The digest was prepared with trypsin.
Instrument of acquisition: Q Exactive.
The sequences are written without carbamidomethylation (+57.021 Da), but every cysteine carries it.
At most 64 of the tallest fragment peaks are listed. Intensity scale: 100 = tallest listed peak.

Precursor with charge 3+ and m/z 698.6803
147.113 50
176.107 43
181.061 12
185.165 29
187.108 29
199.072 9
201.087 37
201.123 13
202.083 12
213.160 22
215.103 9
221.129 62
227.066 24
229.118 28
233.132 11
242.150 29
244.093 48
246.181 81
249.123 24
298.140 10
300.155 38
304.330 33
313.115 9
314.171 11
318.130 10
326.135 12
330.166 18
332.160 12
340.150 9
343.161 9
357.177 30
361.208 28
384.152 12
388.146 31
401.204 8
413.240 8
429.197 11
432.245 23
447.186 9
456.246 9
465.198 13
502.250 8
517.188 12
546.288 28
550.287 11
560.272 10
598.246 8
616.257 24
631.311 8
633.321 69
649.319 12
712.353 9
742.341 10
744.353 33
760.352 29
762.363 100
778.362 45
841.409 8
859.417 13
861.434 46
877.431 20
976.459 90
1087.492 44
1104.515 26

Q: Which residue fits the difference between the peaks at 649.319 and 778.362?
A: Gap 129.043: glutamate (E), residue mass 129.043.

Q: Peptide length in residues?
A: The peptide is 19 residues long.

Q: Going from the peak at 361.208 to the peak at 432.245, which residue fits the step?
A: They sit 71.037 apart, and that matches alanine (A) (residue mass 71.037).

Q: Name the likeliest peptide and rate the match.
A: FTTDLAEVIQDVESNADVK
Confidence: firm, 99%
Next best: none

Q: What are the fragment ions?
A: {"y1": 147.113, "internal VI-CO": 185.165, "internal DV-CO": 187.108, "internal AE": 201.087, "internal DL-CO": 201.123, "internal SN": 202.083, "internal VI": 213.160, "internal DV": 215.103, "a2": 221.129, "internal DL": 229.118, "internal IQ": 242.150, "internal QD": 244.093, "y2": 246.181, "b2": 249.123, "internal DLA": 300.155, "internal LAE": 314.171, "internal TTD": 318.130, "internal TDL": 330.166, "b3-H2O": 332.160, "internal QDV": 343.161, "internal IQD": 357.177, "y3": 361.208, "internal SNAD": 388.146, "internal TDLA": 401.204, "internal LAEV": 413.240, "internal DLAE": 429.197, "y4": 432.245, "b4-H2O": 447.186, "internal VIQD": 456.246, "b4": 465.198, "y5": 546.288, "b5-H2O": 560.272, "b6-H2O": 631.311, "y6": 633.321, "b6": 649.319, "y7-H2O": 744.353, "b7-H2O": 760.352, "y7": 762.363, "b7": 778.362, "b8-H2O": 859.417, "y8": 861.434, "b8": 877.431, "y9": 976.459, "y10-NH3": 1087.492, "y10": 1104.515}

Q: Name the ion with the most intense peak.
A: You are looking at y7 at m/z 762.363, which corresponds to the last 7 residues (ESNADVK), charge 1+.

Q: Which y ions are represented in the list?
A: y1, y2, y3, y4, y5, y6, y7, y8, y9 and y10.